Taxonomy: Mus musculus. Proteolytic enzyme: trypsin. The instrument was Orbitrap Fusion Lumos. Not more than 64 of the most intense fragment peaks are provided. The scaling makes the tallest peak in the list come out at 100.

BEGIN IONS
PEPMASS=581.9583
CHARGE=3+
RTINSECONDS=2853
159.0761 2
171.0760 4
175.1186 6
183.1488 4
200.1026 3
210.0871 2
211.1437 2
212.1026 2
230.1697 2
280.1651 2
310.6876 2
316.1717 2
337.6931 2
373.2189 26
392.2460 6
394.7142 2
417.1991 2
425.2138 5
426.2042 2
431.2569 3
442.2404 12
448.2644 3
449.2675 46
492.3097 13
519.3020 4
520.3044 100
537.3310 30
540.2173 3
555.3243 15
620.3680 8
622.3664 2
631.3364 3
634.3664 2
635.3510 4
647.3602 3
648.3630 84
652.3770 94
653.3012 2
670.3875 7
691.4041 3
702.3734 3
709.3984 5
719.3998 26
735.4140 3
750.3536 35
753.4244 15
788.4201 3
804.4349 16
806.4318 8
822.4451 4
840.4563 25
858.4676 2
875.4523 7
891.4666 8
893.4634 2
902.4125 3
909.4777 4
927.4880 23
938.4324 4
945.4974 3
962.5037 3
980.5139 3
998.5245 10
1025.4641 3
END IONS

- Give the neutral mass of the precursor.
  1742.853 Da, found by subtracting 1.00728 from the m/z and multiplying the difference by 3.

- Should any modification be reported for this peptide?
  Yes. Modification list: a TMTpro tag on the N-terminus and phosphorylation on S11.

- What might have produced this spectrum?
  (tmtpro)-SGAQASSTPLS(ph)PTR
Estimated confidence: 98%

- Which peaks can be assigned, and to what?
  int. AS (159.08) | y1 (175.12) | int. PL-CO (183.15) | int. AQ (200.10) | int. PL (211.14) | y3 (373.22) | b1 (392.25) | y7-H2O^2+ (417.20) | y7^2+ (426.20) | b2-H2O (431.26) | y4-H3PO4 (442.24) | b2 (449.27) | a3 (492.31) | b3 (520.30) | y4 (540.22) | y5-H3PO4 (555.32) | a4 (620.37) | b4-NH3 (631.34) | b4 (648.36) | y6-H3PO4 (652.38) | y5 (653.30) | a5 (691.40) | b5-NH3 (702.37) | b5 (719.40) | y6 (750.35) | y7-H3PO4 (753.42) | b6-H2O (788.42) | b6 (806.43) | y8-H3PO4 (840.46) | b7-H2O (875.45) | b7 (893.46) | y9-H3PO4 (927.49) | y8 (938.43) | y10-H3PO4 (998.52) | y9 (1025.46)

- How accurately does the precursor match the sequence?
  Using the theoretical m/z of 581.9581, one obtains an error of +0.3 ppm.